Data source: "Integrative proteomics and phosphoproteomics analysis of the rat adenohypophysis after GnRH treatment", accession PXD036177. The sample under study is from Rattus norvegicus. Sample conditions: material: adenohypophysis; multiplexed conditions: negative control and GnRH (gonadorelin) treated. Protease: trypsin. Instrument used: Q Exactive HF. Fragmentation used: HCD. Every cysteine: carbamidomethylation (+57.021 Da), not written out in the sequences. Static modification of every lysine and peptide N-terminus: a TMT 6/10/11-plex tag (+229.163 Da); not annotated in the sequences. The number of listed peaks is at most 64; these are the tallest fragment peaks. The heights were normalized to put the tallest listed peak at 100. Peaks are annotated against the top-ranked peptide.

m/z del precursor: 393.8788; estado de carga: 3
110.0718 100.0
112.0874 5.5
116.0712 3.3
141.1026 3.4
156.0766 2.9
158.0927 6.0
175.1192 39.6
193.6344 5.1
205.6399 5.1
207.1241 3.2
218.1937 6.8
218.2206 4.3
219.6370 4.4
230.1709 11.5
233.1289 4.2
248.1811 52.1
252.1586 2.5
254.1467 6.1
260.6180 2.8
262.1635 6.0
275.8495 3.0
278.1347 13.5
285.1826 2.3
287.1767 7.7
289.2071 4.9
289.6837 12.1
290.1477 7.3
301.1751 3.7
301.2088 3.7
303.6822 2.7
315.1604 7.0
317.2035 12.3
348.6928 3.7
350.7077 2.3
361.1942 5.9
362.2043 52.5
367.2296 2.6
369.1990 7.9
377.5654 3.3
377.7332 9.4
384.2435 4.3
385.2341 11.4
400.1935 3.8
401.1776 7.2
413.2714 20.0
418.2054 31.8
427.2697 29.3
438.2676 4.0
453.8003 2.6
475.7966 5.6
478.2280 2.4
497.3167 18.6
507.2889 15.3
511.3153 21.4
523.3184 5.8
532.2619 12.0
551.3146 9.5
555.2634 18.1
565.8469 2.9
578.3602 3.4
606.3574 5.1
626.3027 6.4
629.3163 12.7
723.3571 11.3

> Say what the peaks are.
y1 +R 175.1192 | y3 +GH 369.1990 | y4 +Y 532.2619 | y5 +P 629.3163 | y5 2+ 315.1604 | b1 +S 317.2035 | b3 +PH 551.3146 | y1-NH3 158.0927 | a1 289.2071 | a3 523.3184 | immonium H 110.0718 | immonium R-NH3 112.0874 | cleaved tag 230.1709

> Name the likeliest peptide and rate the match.
SPHPYGHR
Confidence: strong

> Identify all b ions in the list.
b1 and b3.